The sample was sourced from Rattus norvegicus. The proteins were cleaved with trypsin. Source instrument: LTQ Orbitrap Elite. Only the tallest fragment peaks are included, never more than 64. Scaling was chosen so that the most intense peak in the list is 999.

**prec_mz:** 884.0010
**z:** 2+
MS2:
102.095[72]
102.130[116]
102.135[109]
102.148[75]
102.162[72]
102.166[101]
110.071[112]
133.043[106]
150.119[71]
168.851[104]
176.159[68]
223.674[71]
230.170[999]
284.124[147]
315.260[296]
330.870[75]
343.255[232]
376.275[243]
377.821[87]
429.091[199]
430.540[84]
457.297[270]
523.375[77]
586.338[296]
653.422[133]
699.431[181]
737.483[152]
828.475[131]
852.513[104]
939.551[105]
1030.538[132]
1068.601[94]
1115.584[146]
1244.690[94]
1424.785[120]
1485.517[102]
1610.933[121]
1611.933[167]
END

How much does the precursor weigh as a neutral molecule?
It is 1765.987 Da, since (m/z − 1.00728) × 2 gives that value.

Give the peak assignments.
376.275 y1, 737.483 y4, 852.513 y5, 939.551 y6, 1068.601 y7, 1424.785 y10, 343.255 b1, 457.297 b2, 586.338 b3, 699.431 b4, 828.475 b5, 1030.538 b7, 1244.690 b9, 315.260 a1, 230.170 intact tag

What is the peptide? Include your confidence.
1. (tmt)-LNELESDLTFK(tmt) (99%)

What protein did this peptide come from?
Pyridoxal-dependent decarboxylase domain-containing protein 1 (Pdxdc1, A0A1W2Q6L1), residues 589 to 599.

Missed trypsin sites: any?
None present.

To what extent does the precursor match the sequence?
m/z (calc) = 884.0007; error = +0.4 ppm.